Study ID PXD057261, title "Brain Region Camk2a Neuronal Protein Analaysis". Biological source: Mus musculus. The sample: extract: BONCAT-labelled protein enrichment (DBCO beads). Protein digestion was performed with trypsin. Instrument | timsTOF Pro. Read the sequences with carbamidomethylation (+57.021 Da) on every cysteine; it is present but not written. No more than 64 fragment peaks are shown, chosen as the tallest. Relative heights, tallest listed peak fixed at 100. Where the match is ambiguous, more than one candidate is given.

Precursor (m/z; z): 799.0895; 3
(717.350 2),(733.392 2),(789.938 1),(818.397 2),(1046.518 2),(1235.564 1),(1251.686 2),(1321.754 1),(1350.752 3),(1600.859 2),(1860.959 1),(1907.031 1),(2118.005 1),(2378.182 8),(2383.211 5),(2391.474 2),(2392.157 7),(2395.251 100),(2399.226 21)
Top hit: SFADLQHKPLLVDLTVEEGQR (confidence 60%); alternatively something unlisted (confidence 40%)
Neutral mass: 2394.247 Da
Peak labels:
717.350	y6
818.397	y7
1046.518	y9
1907.031	b17
789.938	y14-18^2+
2395.251	precursor